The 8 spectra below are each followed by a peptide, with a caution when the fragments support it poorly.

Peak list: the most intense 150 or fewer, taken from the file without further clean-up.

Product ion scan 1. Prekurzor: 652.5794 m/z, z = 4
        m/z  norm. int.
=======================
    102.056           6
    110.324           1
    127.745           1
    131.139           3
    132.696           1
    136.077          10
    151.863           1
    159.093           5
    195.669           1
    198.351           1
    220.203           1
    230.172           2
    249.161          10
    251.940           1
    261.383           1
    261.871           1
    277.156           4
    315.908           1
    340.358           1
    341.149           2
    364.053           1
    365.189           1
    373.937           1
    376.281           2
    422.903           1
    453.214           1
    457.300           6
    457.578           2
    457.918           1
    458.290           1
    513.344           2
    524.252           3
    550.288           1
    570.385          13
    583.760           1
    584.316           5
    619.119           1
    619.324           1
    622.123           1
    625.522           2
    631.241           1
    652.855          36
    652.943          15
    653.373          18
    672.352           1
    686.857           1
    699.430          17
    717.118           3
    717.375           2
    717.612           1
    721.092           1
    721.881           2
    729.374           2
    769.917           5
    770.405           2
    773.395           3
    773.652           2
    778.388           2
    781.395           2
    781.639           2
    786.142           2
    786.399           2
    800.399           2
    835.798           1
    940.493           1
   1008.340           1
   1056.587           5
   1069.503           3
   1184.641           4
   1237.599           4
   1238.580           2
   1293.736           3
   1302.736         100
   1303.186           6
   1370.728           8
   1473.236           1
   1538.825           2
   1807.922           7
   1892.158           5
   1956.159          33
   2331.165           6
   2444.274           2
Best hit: YLSDLHAPGDPAWQC[+71.0371]IGAQHK[+229.1629] (99%)
Modified residues: propionamide on C15 and a TMT 6/10/11-plex tag on K21; Calculated mass: 2606.2903 Da; Share of listed intensity explained: 23%; Protein match: Exocyst complex component 2 (Exoc2, Q9D4H1); Species: Mus musculus
Peak assignments: 131.139 -> tag reporter; 136.077 -> imm. Y; 159.093 -> imm. W; 230.172 -> cleaved tag; 249.161 -> a_2; 277.156 -> b_2; 341.149 -> int APGD; 365.189 -> b_6^2; 376.281 -> y_1; 453.214 -> int SDLH; 457.578 -> y_9^3; 513.344 -> y_2; 584.316 -> y_8-17^2; 729.374 -> b_6; 769.917 -> y_11^2; 800.399 -> b_7; 1056.587 -> y_7; 1069.503 -> b_10; 1184.641 -> y_8; 1237.599 -> b_12; 1370.728 -> y_9; 1538.825 -> y_11; 1807.922 -> y_14; 2331.165 -> y_19; 2444.274 -> y_20

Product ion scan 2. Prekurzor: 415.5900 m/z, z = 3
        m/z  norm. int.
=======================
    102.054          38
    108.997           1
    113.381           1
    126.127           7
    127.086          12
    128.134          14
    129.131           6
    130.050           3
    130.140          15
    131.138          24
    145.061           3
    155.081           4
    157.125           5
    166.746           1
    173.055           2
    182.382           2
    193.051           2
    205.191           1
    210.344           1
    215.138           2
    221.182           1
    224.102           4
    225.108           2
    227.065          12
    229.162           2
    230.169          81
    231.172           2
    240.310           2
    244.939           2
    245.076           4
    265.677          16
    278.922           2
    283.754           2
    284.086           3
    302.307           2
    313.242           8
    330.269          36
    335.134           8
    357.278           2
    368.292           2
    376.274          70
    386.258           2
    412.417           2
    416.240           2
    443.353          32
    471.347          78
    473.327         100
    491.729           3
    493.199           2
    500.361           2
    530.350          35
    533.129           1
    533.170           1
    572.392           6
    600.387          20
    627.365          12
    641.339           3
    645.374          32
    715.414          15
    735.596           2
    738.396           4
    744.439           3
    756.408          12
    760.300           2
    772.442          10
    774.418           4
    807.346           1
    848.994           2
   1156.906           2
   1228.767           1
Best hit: K[+229.1629]LEDGPK[+229.1629] (50%); or another sequence or form (50%)
Peak assignments: 102.054 -> imm. E; 126.127 -> tag reporter; 127.086 -> int GP-28; 128.134 -> tag reporter; 129.131 -> tag reporter; 130.140 -> tag reporter; 131.138 -> tag reporter; 145.061 -> int DG-28; 155.081 -> int GP; 173.055 -> int DG; 227.065 -> int ED-18; 230.169 -> cleaved tag; 231.172 -> cleaved tag 13C; 245.076 -> int ED; 265.677 -> y_3^2; 330.269 -> a_1; 376.274 -> y_1; 443.353 -> a_2; 471.347 -> b_2; 473.327 -> y_2; 530.350 -> y_3; 572.392 -> a_3; 600.387 -> b_3; 627.365 -> y_4-18; 645.374 -> y_4; 715.414 -> b_4; 744.439 -> a_5; 756.408 -> y_5-18; 772.442 -> b_5; 774.418 -> y_5

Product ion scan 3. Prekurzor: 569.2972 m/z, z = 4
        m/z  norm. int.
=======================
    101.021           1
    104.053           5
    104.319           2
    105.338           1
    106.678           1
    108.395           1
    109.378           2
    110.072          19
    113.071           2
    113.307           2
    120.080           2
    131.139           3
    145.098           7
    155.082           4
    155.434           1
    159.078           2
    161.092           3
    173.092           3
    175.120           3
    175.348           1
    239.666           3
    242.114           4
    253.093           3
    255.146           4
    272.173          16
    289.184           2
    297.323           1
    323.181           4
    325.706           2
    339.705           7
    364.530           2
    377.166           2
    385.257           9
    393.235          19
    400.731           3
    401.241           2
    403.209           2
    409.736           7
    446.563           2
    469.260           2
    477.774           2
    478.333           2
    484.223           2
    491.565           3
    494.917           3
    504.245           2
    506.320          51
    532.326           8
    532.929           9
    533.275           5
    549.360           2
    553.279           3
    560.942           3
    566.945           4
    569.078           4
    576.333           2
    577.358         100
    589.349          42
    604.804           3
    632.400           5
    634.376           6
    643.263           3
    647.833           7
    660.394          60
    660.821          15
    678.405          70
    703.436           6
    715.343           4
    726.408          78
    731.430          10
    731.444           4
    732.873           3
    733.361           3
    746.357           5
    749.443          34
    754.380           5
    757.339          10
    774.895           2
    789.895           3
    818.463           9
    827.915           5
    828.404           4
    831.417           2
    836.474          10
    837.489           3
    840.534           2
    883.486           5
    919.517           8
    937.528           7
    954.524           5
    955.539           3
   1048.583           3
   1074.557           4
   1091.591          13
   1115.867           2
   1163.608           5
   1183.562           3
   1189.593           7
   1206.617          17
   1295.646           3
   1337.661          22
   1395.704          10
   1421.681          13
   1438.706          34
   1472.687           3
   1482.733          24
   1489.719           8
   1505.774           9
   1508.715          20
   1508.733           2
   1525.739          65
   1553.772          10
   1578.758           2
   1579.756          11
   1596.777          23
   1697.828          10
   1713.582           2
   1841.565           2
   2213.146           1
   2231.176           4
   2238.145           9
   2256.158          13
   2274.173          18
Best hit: [+229.1629]-YLATASTMDHAR[+0.9840]HGFLPR (90%)
Modified residues: a TMT 6/10/11-plex tag on the N-terminus and citrullination on R12; Calculated mass: 2273.1578 Da; Share of listed intensity explained: 74%; Protein match: Myelin basic protein (Mbp, P04370); Species: Mus musculus
Peak assignments: 104.053 -> imm. M; 110.072 -> imm. H; 120.080 -> imm. F; 131.139 -> tag reporter; 145.098 -> int AT-28; 155.082 -> int AT-18; 159.078 -> int AS; 173.092 -> int AT; 175.120 -> y_1; 253.093 -> int DH; 255.146 -> y_2-17; 272.173 -> y_2; 385.257 -> y_3; 393.235 -> b_1; 446.563 -> y_11^3; 469.260 -> y_8-17^2; 477.774 -> y_8^2; 506.320 -> b_2; 532.326 -> y_4; 532.929 -> y_14^3; 549.360 -> a_3; 577.358 -> b_3; 589.349 -> y_5; 660.394 -> b_4-18; 678.405 -> b_4; 726.408 -> y_6; 731.430 -> b_5-18; 749.443 -> b_5; 774.895 -> b_12^2; 818.463 -> b_6-18; 836.474 -> b_6; 883.486 -> y_7; 919.517 -> b_7-18; 937.528 -> b_7; 954.524 -> y_8; 1074.557 -> y_9-17; 1091.591 -> y_9; 1189.593 -> y_10-17; 1206.617 -> y_10; 1337.661 -> y_11; 1421.681 -> y_12-17; 1438.706 -> y_12; 1508.715 -> y_13-17; 1525.739 -> y_13; 1578.758 -> y_14-18; 1579.756 -> y_14-17; 1596.777 -> y_14; 1697.828 -> y_15; 2274.173 -> prec

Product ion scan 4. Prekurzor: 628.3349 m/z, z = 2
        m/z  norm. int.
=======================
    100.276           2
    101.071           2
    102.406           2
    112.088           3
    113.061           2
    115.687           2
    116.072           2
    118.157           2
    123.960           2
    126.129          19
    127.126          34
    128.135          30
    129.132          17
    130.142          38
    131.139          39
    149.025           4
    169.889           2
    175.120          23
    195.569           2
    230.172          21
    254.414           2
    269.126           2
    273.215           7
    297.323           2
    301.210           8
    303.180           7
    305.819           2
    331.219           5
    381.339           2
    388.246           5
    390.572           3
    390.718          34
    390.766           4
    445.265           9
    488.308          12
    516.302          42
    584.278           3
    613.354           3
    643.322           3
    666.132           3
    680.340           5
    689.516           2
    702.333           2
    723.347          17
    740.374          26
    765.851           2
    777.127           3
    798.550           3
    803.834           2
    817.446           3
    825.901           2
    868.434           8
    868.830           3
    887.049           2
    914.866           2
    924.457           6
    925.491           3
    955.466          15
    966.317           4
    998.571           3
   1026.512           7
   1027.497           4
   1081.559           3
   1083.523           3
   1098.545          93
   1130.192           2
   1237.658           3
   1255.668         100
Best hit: [+229.1629]-ASGAPPGGQ[+0.9840]QR (90%); or [+229.1629]-ASGAPPGGQQ[+0.9840]R (5%)
Modified residues: a TMT 6/10/11-plex tag on the N-terminus and deamidation on Q9; Calculated mass: 1254.6520 Da; Share of listed intensity explained: 67%; Protein match: Synapsin-1 (Syn1, O88935); Species: Mus musculus
Peak assignments for the leading candidate: 101.071 -> imm. Q; 112.088 -> imm. R-17; 126.129 -> tag reporter; 127.126 -> tag reporter; 128.135 -> tag reporter; 129.132 -> tag reporter; 130.142 -> tag reporter; 131.139 -> tag reporter; 175.120 -> y_1; 230.172 -> cleaved tag; 273.215 -> a_1; 301.210 -> b_1; 303.180 -> y_2; 388.246 -> b_2; 445.265 -> b_3; 488.308 -> a_4; 516.302 -> b_4; 613.354 -> b_5; 643.322 -> y_6; 723.347 -> y_7-17; 740.374 -> y_7; 868.434 -> y_9; 955.466 -> y_10; 1081.559 -> b_10; 1255.668 -> prec

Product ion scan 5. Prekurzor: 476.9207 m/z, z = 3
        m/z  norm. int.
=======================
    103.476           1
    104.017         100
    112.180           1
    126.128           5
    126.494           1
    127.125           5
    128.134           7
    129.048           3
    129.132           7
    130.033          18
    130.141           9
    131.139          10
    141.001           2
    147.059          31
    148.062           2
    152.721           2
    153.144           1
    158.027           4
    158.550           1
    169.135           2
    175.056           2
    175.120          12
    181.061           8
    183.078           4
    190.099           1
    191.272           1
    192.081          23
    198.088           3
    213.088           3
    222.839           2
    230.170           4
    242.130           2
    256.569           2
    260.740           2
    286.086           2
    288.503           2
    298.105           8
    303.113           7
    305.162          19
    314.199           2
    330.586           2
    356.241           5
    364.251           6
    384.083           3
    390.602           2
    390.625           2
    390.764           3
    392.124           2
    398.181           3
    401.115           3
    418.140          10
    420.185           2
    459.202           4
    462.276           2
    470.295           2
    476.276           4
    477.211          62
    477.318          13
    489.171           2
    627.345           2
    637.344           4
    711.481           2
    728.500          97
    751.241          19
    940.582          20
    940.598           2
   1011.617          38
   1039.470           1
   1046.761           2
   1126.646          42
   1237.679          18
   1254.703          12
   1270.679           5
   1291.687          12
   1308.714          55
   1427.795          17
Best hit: C[+71.0371]QDAPDPVK[+229.1629]R (99%)
Modified residues: propionamide on C1 and a TMT 6/10/11-plex tag on K9; Calculated mass: 1427.7394 Da; Share of listed intensity explained: 44%; Protein match: Sprouty-related, EVH1 domain-containing protein 1 (Spred1, Q924S8); Species: Mus musculus
Peak assignments: 126.128 -> tag reporter; 127.125 -> tag reporter; 128.134 -> tag reporter; 129.132 -> tag reporter; 130.141 -> tag reporter; 131.139 -> tag reporter; 147.059 -> a_1; 148.062 -> a_1 13C; 175.120 -> y_1; 213.088 -> int PD; 230.170 -> cleaved tag; 286.086 -> b_2-17; 303.113 -> b_2; 356.241 -> y_4-17^2; 401.115 -> b_3-17; 418.140 -> b_3; 462.276 -> y_6-17^2; 728.500 -> y_4; 940.582 -> y_6; 1011.617 -> y_7; 1126.646 -> y_8; 1237.679 -> y_9-17; 1254.703 -> y_9

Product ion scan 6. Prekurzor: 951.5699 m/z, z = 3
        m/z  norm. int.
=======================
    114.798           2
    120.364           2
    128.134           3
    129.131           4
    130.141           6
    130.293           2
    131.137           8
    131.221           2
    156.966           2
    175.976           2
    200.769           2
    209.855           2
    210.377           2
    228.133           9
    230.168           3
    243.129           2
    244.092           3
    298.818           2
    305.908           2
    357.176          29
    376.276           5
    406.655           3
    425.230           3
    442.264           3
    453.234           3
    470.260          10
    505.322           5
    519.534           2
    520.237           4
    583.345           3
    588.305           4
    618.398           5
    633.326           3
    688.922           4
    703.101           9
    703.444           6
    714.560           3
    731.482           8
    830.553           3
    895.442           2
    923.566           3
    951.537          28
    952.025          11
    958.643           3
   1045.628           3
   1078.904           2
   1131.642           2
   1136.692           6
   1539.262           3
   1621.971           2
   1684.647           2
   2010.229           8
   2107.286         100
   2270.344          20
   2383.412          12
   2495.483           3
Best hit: LNEILYPPLK[+229.1629]QEQVQVLIEK[+229.1629] (99%)
Modified residues: a TMT 6/10/11-plex tag on K10 and a TMT 6/10/11-plex tag on K20; Calculated mass: 2851.6829 Da; Share of listed intensity explained: 65%
Peak assignments: 128.134 -> tag reporter; 129.131 -> tag reporter; 130.141 -> tag reporter; 131.137 -> tag reporter; 228.133 -> b_2; 230.168 -> cleaved tag; 244.092 -> int NE; 357.176 -> b_3; 376.276 -> y_1; 442.264 -> a_4; 453.234 -> b_4-17; 470.260 -> b_4; 505.322 -> y_2; 583.345 -> b_5; 618.398 -> y_3; 731.482 -> y_4; 830.553 -> y_5; 1045.628 -> y_14-17^2; 2010.229 -> y_13; 2107.286 -> y_14; 2270.344 -> y_15; 2383.412 -> y_16

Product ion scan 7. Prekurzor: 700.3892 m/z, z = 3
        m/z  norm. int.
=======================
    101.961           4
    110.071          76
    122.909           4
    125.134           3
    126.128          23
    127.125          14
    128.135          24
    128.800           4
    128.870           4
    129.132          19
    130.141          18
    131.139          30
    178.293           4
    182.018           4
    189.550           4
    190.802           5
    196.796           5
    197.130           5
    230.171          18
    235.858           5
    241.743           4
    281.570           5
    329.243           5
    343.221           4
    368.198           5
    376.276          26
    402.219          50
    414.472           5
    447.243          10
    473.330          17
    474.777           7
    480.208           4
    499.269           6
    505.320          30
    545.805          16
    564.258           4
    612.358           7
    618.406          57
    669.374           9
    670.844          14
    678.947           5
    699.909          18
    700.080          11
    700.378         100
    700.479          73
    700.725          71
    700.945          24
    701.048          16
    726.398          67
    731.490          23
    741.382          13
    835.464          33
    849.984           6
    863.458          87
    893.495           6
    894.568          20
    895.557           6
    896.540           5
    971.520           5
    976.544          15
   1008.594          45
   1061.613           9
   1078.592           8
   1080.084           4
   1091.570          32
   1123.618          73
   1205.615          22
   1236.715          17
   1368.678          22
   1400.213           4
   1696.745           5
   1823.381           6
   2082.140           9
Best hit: [+229.1629]-GDPIGGHIN[+0.9840]NYLLEK[+229.1629] (95%)
Modified residues: a TMT 6/10/11-plex tag on the N-terminus, deamidation on N9 and a TMT 6/10/11-plex tag on K15; Calculated mass: 2098.1465 Da; Share of listed intensity explained: 60%; Protein match: Unconventional myosin-Id (Myo1d, Q5SYD0); Species: Mus musculus
Peak assignments: 110.071 -> imm. H; 126.128 -> tag reporter; 127.125 -> tag reporter; 128.135 -> tag reporter; 129.132 -> tag reporter; 130.141 -> tag reporter; 131.139 -> tag reporter; 230.171 -> cleaved tag; 376.276 -> y_1; 402.219 -> b_2; 499.269 -> b_3; 505.320 -> y_2; 612.358 -> b_4; 618.406 -> y_3; 669.374 -> b_5; 726.398 -> b_6; 731.490 -> y_4; 741.382 -> b_12^2; 835.464 -> a_7; 863.458 -> b_7; 976.544 -> b_8; 1008.594 -> y_6; 1091.570 -> b_9; 1123.618 -> y_7; 1205.615 -> b_10; 1236.715 -> y_8; 1368.678 -> b_11

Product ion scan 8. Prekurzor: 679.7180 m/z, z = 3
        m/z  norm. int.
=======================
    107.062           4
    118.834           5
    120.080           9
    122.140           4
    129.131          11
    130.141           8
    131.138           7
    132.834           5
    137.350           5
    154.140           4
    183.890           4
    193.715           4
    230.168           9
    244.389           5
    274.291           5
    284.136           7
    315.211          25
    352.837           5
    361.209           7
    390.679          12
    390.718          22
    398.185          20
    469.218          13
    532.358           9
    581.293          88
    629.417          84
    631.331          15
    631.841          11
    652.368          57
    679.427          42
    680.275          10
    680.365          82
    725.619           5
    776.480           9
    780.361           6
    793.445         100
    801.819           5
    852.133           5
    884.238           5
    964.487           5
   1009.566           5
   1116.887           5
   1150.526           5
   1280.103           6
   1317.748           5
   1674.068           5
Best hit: [+229.1629]-MYGVLPWNAFPGK[+229.1629]V (90%)
Modified residues: a TMT 6/10/11-plex tag on the N-terminus and a TMT 6/10/11-plex tag on K13; Calculated mass: 2036.1323 Da; Share of listed intensity explained: 50%; Protein match: Myelin proteolipid protein (Plp1, P60202); Species: Mus musculus; Specificity: one end was not made by the enzyme
Peak assignments: 120.080 -> imm. F; 129.131 -> tag reporter; 130.141 -> tag reporter; 131.138 -> tag reporter; 230.168 -> cleaved tag; 284.136 -> int PW; 315.211 -> y_4^2; 361.209 -> b_1; 469.218 -> int PWNA; 532.358 -> y_3; 581.293 -> b_3; 629.417 -> y_4; 776.480 -> y_5; 793.445 -> b_5

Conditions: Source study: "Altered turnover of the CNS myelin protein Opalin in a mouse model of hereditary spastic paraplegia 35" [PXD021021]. Taxon: Mus musculus. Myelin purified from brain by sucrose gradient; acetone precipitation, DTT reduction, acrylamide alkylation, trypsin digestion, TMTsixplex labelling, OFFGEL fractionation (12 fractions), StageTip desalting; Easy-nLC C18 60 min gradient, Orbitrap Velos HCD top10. Protease: trypsin. Data acquired on LTQ Orbitrap Velos. Processing: isotope clusters collapsed and converted to charge 1; other peaks left as measured.